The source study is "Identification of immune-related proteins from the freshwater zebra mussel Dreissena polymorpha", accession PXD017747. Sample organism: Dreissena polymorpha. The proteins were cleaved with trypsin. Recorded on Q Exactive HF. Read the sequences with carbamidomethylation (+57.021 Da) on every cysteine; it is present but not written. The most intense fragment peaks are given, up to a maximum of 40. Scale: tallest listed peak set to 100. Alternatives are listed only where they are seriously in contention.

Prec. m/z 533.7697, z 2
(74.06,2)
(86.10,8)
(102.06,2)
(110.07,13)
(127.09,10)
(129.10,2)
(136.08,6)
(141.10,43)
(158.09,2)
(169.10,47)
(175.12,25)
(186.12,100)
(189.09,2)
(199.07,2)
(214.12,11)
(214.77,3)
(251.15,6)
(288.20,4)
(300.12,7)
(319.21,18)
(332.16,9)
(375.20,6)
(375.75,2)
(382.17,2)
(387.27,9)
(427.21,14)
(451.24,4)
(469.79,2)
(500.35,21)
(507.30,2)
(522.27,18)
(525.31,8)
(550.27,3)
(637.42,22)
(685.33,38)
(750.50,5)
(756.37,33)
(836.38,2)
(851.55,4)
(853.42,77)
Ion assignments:
ion	m/z
y1	175.12
y3	375.20
y4	522.27
y5	685.33
y6	756.37
y7	853.42
y7++	427.21
b2	214.12
y1-NH3	158.09
a2	186.12
int PA-CO	141.10
int PA	169.10
int PAY	332.16
int AYF	382.17
int PAYFA	550.27
imm(E)	102.06
imm(Y)	136.08
Sequences that fit:
  NVPAYFAER	high
Molecular formula: C49H71N13O14; Intensity explained: 73%; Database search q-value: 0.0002; Source protein: Annexin (DPMN_055249, A0A9D4HQH4); Location: 246-254